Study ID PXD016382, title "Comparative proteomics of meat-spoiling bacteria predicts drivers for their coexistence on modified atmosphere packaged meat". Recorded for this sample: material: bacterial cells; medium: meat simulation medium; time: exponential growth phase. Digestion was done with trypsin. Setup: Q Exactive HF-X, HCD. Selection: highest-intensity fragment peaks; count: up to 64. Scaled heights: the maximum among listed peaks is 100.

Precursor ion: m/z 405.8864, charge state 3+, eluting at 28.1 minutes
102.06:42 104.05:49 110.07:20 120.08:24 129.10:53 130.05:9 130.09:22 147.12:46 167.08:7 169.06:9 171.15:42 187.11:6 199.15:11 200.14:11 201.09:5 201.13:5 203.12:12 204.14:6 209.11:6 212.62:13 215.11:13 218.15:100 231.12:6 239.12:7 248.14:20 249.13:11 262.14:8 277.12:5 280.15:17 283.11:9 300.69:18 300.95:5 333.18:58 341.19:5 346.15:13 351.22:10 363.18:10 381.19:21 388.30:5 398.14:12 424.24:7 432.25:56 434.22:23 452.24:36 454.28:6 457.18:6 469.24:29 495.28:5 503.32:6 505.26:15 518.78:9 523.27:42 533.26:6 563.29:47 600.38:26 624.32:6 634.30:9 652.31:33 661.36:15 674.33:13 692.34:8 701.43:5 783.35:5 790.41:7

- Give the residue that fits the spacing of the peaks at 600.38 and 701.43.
  The residue mass of threonine (T) is 101.05, which matches the gap of 101.05.

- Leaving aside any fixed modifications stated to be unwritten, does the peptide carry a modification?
  Negative.

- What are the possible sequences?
  EGNDVTPDKLK
Estimated probability: 0.99

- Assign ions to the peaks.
  147.12  y1+
388.30  y3+
503.32  y4+
600.38  y5+
300.69  y5++
701.43  y6+
351.22  y6++
129.10  y1-H2O+
130.09  y1-NH3+
169.06  b2-H2O+
283.11  b3-H2O+
398.14  b4-H2O+
102.06  a1+
Likely co-fragmented peptide: AAHTAAEMVDAK (3+, m/z 405.54): y2+ 218.15, b3+ 280.15, y3+ 333.18, b4+ 381.19, y4+ 432.25, b5+ 452.24, b6+ 523.27, y5+ 563.29, b7+ 652.31, y6+ 692.34, b8+ 783.35